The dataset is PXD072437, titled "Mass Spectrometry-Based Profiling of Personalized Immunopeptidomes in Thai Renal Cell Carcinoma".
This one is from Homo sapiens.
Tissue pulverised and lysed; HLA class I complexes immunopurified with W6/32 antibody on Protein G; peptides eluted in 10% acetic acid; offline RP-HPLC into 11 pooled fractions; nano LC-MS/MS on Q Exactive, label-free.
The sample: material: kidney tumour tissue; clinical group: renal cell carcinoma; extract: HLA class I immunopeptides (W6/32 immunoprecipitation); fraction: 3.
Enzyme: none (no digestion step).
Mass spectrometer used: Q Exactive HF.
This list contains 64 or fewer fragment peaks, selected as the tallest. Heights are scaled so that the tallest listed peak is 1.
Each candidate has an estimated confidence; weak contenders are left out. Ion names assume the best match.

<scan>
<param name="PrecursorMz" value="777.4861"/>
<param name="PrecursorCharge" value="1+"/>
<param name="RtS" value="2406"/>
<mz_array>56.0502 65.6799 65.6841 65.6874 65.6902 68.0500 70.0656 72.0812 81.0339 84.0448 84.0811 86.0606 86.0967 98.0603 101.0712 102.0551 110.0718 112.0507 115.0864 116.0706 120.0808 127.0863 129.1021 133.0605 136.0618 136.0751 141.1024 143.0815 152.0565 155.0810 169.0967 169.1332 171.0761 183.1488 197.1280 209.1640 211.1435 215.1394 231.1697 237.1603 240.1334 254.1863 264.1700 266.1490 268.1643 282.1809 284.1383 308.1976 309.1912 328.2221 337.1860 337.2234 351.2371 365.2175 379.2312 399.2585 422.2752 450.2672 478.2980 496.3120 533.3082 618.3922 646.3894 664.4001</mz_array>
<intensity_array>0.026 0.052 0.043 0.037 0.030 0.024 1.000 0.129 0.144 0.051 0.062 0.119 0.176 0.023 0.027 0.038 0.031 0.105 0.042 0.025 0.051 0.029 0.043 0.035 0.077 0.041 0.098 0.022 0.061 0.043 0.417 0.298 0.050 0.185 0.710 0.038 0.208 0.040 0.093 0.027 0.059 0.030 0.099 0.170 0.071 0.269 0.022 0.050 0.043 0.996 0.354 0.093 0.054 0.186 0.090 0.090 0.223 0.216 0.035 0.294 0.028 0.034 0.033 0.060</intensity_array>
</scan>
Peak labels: y2 +VI = 231.1697 | y3 +P = 328.2221 | y4 +A = 399.2585 | y5 +P = 496.3120 | y7 +PA = 664.4001 | b2 +LP = 211.1435 | b3 +A = 282.1809 | b4 +P = 379.2312 | b5 +A = 450.2672 | b7 +PV = 646.3894 | a2 = 183.1488 | a3 = 254.1863 | a4 = 351.2371 | a5 = 422.2752 | a7 = 618.3922 | int PA-CO = 141.1024 | int PA = 169.0967 | int PV-CO = 169.1332 | int PV = 197.1280 | int APA = 240.1334 | int PAP = 266.1490 | int APV = 268.1643 | int PAPA = 337.1860 | int PAPV = 365.2175 | int PAPAPV = 533.3082 | Imm-P = 70.0656 | Imm-V = 72.0812 | Imm-L/I = 86.0967
Top hit: LPAPAPVI
ID confidence: 99%
Calculated monoisotopic mass: 776.4796 Da
Mass error: -1.0 ppm
Share of listed intensity explained: 79%
Backbone bonds with an ion: 7 of 7
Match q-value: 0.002
Species: Homo sapiens
Neutral mass: 776.479 Da
Residues whose order the peaks leave open: none